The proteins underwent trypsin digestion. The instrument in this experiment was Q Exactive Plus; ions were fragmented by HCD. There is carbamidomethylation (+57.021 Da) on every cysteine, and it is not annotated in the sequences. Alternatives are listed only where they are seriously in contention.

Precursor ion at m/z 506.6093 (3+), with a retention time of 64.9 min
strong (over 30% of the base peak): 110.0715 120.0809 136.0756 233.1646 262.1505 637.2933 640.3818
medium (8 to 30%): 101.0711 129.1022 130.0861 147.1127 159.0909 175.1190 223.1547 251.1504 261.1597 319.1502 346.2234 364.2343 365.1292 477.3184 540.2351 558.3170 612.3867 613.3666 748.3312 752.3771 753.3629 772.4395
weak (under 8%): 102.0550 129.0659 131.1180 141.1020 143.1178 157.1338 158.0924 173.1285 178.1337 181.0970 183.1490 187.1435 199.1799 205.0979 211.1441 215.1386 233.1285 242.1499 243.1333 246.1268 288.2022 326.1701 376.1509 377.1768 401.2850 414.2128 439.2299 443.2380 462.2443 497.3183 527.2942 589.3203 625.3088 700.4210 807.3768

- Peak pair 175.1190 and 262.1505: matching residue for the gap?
  The interval measures 87.0315 and matches serine (S), residue mass 87.0320.

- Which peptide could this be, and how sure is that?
  HILLYLQPYDSR 99%

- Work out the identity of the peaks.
  101.0711  imm Q
110.0715  imm H
136.0756  imm Y
158.0924  y1-NH3
175.1190  y1
223.1547  a2
242.1499  int. LQ
251.1504  b2
262.1505  y2
319.1502  y5(2+)
346.2234  b3-H2O
364.2343  b3
376.1509  int. PYD
377.1768  y3
477.3184  b4
540.2351  y4
612.3867  a5
637.2933  y5
640.3818  b5
748.3312  y6-NH3

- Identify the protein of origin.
  Protein DOP1B (DOP1B, Q9Y3R5), residues 1227 to 1238.

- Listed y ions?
  y1, y2, y3, y4 and y5.

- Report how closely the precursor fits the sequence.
  theoretical_mz=506.6085; error=+1.5 ppm.

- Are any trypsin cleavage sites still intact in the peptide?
  Missed cleavages: none.